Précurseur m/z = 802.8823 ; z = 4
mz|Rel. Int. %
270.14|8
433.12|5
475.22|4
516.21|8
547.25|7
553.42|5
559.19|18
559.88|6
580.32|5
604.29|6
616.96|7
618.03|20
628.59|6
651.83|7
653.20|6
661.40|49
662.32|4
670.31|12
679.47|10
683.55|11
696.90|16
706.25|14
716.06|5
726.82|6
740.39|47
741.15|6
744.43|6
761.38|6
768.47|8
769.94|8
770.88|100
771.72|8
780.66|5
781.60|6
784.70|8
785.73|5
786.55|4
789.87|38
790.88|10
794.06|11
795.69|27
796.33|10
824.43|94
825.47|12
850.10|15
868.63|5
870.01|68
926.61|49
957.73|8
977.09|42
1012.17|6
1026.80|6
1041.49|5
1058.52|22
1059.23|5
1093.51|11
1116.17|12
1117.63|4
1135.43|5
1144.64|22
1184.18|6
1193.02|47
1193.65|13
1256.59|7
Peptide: [TMT6plex]-ESTNYPGDYTLC[Carbamidomethyl]VSC[Carbamidomethyl]DGK[TMT6plex]VEHYR, confident
Chemical formula: C132[13C]8H212N34[15N]2O46S2
Theoretical neutral mass: 3207.5007 Da
Bond coverage: 16 of 22
Protein match: Tyrosine-protein kinase CSK (CSK, P41240)
Location: 108-130
Neutral mass: 3207.500 Da
Ion assignments:
475.22: y3
604.29: y4
1117.63: y7
616.96: y8^2
696.90: y9^2
740.39: y10^2
789.87: y11^2
870.01: y12^2
926.61: y13^2
618.03: y13^3
977.09: y14^2
1058.52: y15^2
706.25: y15^3
1116.17: y16^2
1144.64: y17^2
1193.02: y18^2
795.69: y18^3
850.10: y19^3
547.25: b3
661.40: b4
824.43: b5
1093.51: b8
1256.59: b9
679.47: b10^2
662.32: b4+i
825.47: b5+i

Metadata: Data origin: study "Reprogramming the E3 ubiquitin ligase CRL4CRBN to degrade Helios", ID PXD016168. Taxon: Homo sapiens. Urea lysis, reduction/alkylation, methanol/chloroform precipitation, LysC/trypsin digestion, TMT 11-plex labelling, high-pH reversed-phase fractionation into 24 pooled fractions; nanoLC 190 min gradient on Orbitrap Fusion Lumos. Experimental condition: run type: fraction series; strain: Jurkat; material: cells; health: T-cell acute lymphoblastic leukemia cell line; time: 4 hours; tmt channels: vehicle (DMSO) x3, ALV1 1 µM, ALV2 1 µM; fraction: 7. The proteins had been digested by trypsin. Measured on Orbitrap Fusion Lumos (CID). Fragment tolerance: 0.5 m/z.